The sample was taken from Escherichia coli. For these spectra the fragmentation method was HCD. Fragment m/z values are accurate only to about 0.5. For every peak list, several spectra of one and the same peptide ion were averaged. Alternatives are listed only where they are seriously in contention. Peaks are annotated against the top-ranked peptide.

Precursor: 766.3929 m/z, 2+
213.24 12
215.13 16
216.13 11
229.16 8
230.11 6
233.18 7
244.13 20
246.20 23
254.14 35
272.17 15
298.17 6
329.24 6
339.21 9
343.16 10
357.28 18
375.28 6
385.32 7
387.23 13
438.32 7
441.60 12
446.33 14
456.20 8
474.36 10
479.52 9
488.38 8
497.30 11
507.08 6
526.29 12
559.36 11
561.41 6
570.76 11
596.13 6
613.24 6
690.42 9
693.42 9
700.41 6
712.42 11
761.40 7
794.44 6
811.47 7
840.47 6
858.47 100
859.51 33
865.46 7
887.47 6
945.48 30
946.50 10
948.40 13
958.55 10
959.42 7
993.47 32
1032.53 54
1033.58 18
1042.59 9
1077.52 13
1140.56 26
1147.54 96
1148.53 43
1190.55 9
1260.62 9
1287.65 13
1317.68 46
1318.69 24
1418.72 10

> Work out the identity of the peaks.
  215.13 b2
  229.16 y2-NH3
  244.13 a3
  246.20 y2
  254.14 b3-H2O
  272.17 b3
  357.28 a4
  375.28 y3
  385.32 b4
  446.33 y4
  559.36 y5
  690.42 y6
  761.40 y7
  840.47 y8-H2O
  858.47 y8
  859.51 y8 isotope
  945.48 y9
  946.50 y9 isotope
  1032.53 y10
  1033.58 y10 isotope
  1147.54 y11
  1148.53 y11 isotope
  1260.62 y12
  1317.68 y13
  1318.69 y13 isotope
  1418.72 y14

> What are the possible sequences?
- ITGIDSSPAMIAEAR (confidence 99%)

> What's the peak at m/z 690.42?
m/z 690.42 is due to y6, that is, the last 6 residues (MIAEAR), charge 1+.

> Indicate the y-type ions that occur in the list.
y2, y3, y4, y5, y6, y7, y8, y9, y10, y11, y12, y13 and y14.